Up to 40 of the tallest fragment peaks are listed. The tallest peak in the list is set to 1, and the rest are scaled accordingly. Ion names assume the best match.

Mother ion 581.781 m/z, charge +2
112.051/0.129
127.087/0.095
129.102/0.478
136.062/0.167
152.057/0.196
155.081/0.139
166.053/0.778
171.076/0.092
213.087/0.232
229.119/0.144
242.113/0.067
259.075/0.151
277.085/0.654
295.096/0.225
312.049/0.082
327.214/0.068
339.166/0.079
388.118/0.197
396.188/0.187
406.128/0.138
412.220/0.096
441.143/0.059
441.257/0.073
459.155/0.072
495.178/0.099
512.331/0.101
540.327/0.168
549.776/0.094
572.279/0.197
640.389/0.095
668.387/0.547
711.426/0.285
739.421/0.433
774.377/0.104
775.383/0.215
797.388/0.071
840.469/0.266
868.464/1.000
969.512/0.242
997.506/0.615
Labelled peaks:
166.053 → y1+
295.096 → y2+
495.178 → y4+
327.214 → b3+
441.257 → b4+
540.327 → b5+
668.387 → b6+
739.421 → b7+
868.464 → b8+
997.506 → b9+
277.085 → y2-H2O+
406.128 → y3-H2O+
512.331 → a5+
640.389 → a6+
711.426 → a7+
840.469 → a8+
969.512 → a9+
Interpretation: GLRNVQAEEM[+15.9949]
Certainty: high
Calculated mass: 1161.5448 Da
Explained intensity: 63%
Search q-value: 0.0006
Precursor neutral mass: 1161.547 Da
Stretches of unproven order: G1-R3

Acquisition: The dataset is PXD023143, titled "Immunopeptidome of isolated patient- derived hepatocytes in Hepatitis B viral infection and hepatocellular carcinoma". The sample material stems from Homo sapiens. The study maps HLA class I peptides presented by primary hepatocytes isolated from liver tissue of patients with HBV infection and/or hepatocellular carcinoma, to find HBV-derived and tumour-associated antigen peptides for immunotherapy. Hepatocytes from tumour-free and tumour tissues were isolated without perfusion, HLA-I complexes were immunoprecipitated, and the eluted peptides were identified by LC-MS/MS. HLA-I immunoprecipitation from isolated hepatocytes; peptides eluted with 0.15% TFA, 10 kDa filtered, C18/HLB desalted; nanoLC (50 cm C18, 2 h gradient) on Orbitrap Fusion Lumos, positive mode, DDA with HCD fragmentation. Conditions of this sample: extract: HLA-I bound peptides (immunoprecipitation). These peptides were analyzed without prior protease digestion. The measurements used Orbitrap Fusion Lumos as the mass spectrometer and HCD for fragmentation.